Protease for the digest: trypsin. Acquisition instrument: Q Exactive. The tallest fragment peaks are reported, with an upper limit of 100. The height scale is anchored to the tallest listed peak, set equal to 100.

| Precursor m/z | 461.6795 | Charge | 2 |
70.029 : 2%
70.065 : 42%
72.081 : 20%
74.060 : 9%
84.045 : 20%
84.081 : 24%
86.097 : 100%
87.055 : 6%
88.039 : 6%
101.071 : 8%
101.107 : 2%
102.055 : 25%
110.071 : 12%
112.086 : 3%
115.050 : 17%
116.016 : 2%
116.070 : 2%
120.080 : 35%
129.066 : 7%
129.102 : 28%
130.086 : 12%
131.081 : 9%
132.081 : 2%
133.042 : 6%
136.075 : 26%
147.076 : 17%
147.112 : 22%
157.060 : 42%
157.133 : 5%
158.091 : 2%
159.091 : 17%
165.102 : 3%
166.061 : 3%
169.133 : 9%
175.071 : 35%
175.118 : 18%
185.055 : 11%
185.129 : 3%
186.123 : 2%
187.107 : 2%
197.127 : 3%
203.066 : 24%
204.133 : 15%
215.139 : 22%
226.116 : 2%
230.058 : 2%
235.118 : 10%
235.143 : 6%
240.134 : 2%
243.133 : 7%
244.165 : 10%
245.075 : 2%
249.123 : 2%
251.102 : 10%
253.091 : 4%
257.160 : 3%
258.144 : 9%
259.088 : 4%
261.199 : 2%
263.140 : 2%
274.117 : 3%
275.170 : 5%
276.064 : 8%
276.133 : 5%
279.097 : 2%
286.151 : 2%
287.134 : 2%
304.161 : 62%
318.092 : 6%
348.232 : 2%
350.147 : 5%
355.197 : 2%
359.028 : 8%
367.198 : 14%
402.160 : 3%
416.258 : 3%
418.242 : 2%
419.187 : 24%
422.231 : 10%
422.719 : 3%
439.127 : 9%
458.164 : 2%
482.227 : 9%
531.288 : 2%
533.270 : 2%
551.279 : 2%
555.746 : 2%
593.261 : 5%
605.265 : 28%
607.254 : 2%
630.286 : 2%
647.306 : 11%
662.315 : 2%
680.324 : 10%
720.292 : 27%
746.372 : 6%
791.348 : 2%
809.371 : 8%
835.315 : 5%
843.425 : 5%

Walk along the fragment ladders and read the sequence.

A precursor at m/z 461.6795 with charge 2+ means a neutral mass of 921.344 Da.

y ladder from the C-terminus, baseline water + proton = 19.018:
y1 175.118: +156.100 = R
y2 304.161: +129.043 = E
y3 419.187: +115.026 = D
y4 605.265: +186.078 = W
y5 720.292: +115.027 = D
y6 835.315: +115.023 = D
Last y ion to whole peptide (MH+): 87.04 = S

From a start of one proton (1.007), the b ions read from the N-terminal end:
b2 203.066: +202.059 = tentatively A + M, or D + S, order unknown
b3 318.092: +115.026 = D

Matched peptide: SDDWDER. Calculated mass: 921.346 Da.

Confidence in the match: confident
Marked peaks: immonium E-H2O = 84.045, immonium D = 88.039, immonium E = 102.055, immonium R-NH3 = 112.086, y1-NH3 = 158.091, immonium W = 159.091, a2 = 175.071, y1 = 175.118, b2-H2O = 185.055, b2 = 203.066, y2-H2O = 286.151, y2-NH3 = 287.134, y2 = 304.161, b3 = 318.092, y3-NH3 = 402.160, y3 = 419.187, y4 = 605.265, y5 = 720.292, y6 = 835.315